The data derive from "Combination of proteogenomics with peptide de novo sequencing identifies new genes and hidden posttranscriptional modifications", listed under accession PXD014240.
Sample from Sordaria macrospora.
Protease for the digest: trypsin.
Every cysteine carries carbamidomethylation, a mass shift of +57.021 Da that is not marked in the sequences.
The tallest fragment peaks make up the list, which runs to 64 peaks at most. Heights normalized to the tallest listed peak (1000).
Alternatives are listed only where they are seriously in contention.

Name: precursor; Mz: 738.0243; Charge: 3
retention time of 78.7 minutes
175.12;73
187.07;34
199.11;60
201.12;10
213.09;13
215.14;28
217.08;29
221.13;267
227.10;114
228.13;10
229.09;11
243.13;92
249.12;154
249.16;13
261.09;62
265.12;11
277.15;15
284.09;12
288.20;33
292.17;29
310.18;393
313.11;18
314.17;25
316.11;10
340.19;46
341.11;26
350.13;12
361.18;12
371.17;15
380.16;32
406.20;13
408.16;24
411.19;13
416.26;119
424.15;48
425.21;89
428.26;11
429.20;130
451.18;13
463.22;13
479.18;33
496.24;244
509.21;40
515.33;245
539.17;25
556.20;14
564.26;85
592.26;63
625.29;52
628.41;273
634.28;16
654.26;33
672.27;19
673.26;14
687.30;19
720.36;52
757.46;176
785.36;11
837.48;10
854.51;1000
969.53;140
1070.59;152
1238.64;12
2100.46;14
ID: TFMEYLGNGETDPEIVQLR - 0.99
Modified residues: none
Calculated monoisotopic mass: 2211.0518 Da
Mass error: -0.3 ppm
Explained intensity: 70%
Bonds covered: 14 of 18
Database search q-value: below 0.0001
Protein: Serine hydroxymethyltransferase (SMACR_07643, A0A8S8ZYD5)
Precursor neutral mass: 2211.051 Da
Fragment matches: y7 854.51, y5 628.41, a2 221.13, y4 515.33, y6 757.46, b2 249.12, y9 1070.59, y8 969.53, y3 416.26, int(PE) 227.10, int(EI) 243.13, y1 175.12, int(ME) 261.09, int(PE-CO) 199.11, int(MEY) 424.15, int(PEI) 340.19, b4 509.21, int(GE) 187.07, y2 288.20, b5-H2O 654.26, b3 380.16, int(TD) 217.08, int(EI-CO) 215.14, int(FME) 408.16, b5 672.27, int(YL) 277.15, int(EYLG) 463.22, int(EYL) 406.20, int(YL-CO) 249.16, int(DP) 213.09, y11-H2O 1238.64, int(GNG) 229.09, b6 785.36, y7-NH3 837.48, int(VQ) 228.13